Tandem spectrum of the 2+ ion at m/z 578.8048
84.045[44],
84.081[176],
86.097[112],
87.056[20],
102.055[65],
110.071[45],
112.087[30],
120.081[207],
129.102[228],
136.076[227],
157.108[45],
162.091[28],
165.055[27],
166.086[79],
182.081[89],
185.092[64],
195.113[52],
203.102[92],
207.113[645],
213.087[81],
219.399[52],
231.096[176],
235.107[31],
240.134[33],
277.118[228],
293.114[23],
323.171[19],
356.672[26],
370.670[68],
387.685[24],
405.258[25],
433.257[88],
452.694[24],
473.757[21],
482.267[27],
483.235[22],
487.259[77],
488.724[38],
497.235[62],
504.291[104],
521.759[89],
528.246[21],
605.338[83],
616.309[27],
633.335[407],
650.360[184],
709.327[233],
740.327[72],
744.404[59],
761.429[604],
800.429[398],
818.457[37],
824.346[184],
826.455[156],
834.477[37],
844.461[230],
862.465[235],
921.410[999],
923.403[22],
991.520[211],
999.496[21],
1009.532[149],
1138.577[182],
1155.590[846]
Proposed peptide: RYIAEKTEF
Match confidence: 0.99
Lower-ranked matches: nothing close
Calculated mass: 1155.5924 Da | Precursor mass error: +2.3 ppm | Organism: Homo sapiens | Stretches of unproven order: R1-I3, T7-E8
Matched peaks:
84.045[44] [imm. E-H2O],
84.081[176] [imm. K-NH3],
86.097[112] [imm. L/I],
87.056[20] [?],
102.055[65] [imm. E],
110.071[45] [?],
112.087[30] [imm. R-NH3],
120.081[207] [imm. F],
129.102[228] [?],
136.076[227] [imm. Y],
157.108[45] [?],
162.091[28] [?],
165.055[27] [?],
166.086[79] [y(1)],
182.081[89] [?],
185.092[64] [?],
195.113[52] [?],
203.102[92] [?],
207.113[645] [?],
213.087[81] [?],
219.399[52] [?],
231.096[176] [?],
235.107[31] [?],
240.134[33] [?],
277.118[228] [y(2)-H2O],
293.114[23] [?],
323.171[19] [?],
356.672[26] [?],
370.670[68] [?],
387.685[24] [?],
405.258[25] [a(3)],
433.257[88] [b(3)],
452.694[24] [?],
473.757[21] [?],
482.267[27] [?],
483.235[22] [?],
487.259[77] [?],
488.724[38] [?],
497.235[62] [?],
504.291[104] [b(4)],
521.759[89] [?],
528.246[21] [?],
605.338[83] [a(5)],
616.309[27] [b(5)-NH3],
633.335[407] [b(5)],
650.360[184] [?],
709.327[233] [?],
740.327[72] [?],
744.404[59] [b(6)-NH3],
761.429[604] [b(6)],
800.429[398] [?],
818.457[37] [?],
824.346[184] [?],
826.455[156] [?],
834.477[37] [?],
844.461[230] [b(7)-H2O],
862.465[235] [?],
921.410[999] [?],
923.403[22] [?],
991.520[211] [b(8)],
999.496[21] [?],
1009.532[149] [?],
1138.577[182] [?],
1155.590[846] [?]

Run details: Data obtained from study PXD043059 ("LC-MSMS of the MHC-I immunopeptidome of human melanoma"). Organism of origin: Homo sapiens. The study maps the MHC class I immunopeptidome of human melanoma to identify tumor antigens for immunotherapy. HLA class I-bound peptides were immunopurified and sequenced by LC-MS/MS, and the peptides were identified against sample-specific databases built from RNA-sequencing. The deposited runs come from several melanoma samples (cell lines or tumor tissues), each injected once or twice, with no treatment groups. Sample conditions: extract: MHC class I immunoprecipitated peptides. Enzyme field: none; sample not digested. For these measurements the instrument was orbitrap.